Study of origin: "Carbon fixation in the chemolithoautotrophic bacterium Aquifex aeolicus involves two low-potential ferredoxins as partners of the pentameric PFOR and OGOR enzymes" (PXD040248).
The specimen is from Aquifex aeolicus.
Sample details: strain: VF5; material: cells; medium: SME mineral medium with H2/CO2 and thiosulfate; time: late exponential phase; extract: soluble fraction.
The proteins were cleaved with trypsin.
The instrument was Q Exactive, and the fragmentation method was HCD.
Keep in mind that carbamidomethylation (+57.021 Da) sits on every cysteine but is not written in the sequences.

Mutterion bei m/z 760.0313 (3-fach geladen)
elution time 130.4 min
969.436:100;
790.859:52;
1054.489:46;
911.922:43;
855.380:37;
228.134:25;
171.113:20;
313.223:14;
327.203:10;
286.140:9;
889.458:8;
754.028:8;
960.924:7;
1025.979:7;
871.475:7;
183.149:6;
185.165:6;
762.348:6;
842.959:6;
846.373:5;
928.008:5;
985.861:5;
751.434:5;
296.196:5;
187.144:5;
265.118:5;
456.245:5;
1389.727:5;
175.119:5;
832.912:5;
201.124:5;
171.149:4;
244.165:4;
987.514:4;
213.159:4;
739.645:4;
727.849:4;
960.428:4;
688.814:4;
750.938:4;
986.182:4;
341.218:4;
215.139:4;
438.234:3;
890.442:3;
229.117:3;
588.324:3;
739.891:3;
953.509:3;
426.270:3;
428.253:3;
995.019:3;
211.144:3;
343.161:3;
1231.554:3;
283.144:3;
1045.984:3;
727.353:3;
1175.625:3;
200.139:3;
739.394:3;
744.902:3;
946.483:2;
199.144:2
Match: GLGIDLEGFQCELEEQRER
Confidence: confident, 99%
Formula: C95H152N28O35S
Calculated mass: 2277.0696 Da
Precursor error: +1.1 ppm
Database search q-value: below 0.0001
From protein: Alanine--tRNA ligase (alaS, O67323)
Protein's organism: Aquifex aeolicus
Neutral mass: 2277.072 Da
Explained peaks:
171.113,b2
175.119,y1
200.139,a3
201.124,int ID-CO
228.134,b3
229.117,int ID
286.140,int GID
313.223,a4
341.218,b4
428.253,a5
438.234,b5-H2O
456.245,b5
588.324,y4
688.814,y10²⁺
754.028,precursor-H2O³⁺
762.348,y11²⁺
790.859,y12²⁺
846.373,y13-H2O²⁺
855.380,y13²⁺
911.922,y14²⁺
960.428,y15-H2O²⁺
960.924,y15-NH3²⁺
969.436,y15²⁺
1025.979,y16²⁺
1045.984,y17-NH3²⁺
1054.489,y17²⁺